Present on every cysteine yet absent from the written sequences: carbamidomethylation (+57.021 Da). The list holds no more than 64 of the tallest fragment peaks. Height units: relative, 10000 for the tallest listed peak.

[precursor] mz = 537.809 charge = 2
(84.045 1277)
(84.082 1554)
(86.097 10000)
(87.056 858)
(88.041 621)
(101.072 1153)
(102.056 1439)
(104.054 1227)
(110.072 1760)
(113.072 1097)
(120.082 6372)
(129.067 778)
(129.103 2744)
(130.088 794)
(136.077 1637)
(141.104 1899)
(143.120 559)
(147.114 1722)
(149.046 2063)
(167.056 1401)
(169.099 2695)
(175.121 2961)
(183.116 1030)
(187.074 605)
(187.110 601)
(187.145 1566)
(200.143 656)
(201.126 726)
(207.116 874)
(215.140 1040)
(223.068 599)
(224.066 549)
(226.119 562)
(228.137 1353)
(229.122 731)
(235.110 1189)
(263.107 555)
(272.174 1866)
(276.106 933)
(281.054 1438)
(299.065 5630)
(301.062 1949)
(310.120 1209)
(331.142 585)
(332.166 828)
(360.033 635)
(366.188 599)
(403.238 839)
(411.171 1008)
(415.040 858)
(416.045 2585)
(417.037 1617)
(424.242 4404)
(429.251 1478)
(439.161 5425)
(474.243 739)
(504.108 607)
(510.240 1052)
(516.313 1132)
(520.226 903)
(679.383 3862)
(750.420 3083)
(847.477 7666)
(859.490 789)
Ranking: {"GAVPAYLLDR": "confident"}
Mods: none; Theoretical neutral mass: 1073.5869 Da; Backbone bonds with an ion: 7 of 9; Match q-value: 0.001; Protein: Ribosome biogenesis protein NSA2 homolog (NSA2, O95478); Organism: Homo sapiens; Termini: one end was not made by the enzyme
Assigned peaks:
  175.12 y1 +R
  403.24 y3 +LD
  516.31 y4 +L
  679.38 y5 +Y
  750.42 y6 +A
  847.48 y7 +P
  424.24 y7^2+
  129.07 b2 +GA
  228.14 b3 +V
  101.07 a2
  200.14 a3
  332.17 int PAY
  86.10 L/I immonium
  88.04 D immonium
  136.08 Y immonium

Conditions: Sample: Homo sapiens. The sample: strain: HK-2; material: cells. Peptides were produced with trypsin as the protease. Setup: Q Exactive, HCD.